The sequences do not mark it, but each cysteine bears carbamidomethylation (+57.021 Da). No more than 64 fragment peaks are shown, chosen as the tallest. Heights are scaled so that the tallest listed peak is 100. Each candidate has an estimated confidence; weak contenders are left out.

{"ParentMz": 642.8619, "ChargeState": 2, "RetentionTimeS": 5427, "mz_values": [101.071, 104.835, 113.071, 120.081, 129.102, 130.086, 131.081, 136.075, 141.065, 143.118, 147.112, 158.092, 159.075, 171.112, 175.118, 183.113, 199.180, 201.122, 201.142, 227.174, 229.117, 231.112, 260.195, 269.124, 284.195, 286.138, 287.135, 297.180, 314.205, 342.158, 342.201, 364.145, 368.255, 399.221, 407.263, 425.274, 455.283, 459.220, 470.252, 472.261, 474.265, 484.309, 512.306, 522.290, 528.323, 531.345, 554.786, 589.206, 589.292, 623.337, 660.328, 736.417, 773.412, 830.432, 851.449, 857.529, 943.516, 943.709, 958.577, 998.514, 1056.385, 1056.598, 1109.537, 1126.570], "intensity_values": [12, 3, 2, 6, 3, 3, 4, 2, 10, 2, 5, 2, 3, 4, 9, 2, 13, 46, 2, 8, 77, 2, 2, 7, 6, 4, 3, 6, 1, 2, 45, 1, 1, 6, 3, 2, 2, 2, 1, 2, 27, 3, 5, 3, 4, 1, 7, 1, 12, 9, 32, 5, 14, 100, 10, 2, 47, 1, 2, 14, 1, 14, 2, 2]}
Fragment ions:
| m/z | ion |
|---|---|
| 175.118 | y1 |
| 474.265 | y4 |
| 589.292 | y5 |
| 660.328 | y6 |
| 773.412 | y7 |
| 830.432 | y8 |
| 943.516 | y9 |
| 472.261 | y9^2+ |
| 1056.598 | y10 |
| 229.117 | b2 |
| 342.201 | b3 |
| 455.283 | b4 |
| 512.306 | b5 |
| 158.092 | y1-NH3 |
| 287.135 | y2-NH3 |
| 201.122 | a2 |
| 314.205 | a3 |
| 484.309 | a5 |
| 143.118 | LG-CO internal |
| 171.112 | LG internal |
| 199.180 | IL-CO internal |
| 227.174 | IL internal |
| 284.195 | LLG internal |
| 286.138 | DGL internal |
Best hit: DILLGLADGLER (prob. 0.99)
Precursor error: +0.6 ppm | Share of listed intensity explained: 75% | Precursor neutral mass: 1283.709 Da | Residues the ladder does not order: D1-I2, G9-E11
Looks chimeric with: GTQFDITDFLK (2+), giving y1 147.112, b2 159.075, y2 260.195, y3 407.263, y4 522.290, y5 623.337, y6 736.417, y7 851.449, y8 998.514, y9 1126.570

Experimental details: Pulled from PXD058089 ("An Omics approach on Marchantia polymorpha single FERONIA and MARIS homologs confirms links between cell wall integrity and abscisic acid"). Species sampled: Marchantia polymorpha. Sample details: run type: fraction series; material: thallus with rhizoids; pooled conditions: Tak-1, Tak-2, Mpfer-1, Mpmri-1; extract: strong cation exchange fractionation; fraction: SCX fraction 6. The peptides come from proteins digested with trypsin. Which instrument and fragmentation? Q Exactive Plus and HCD.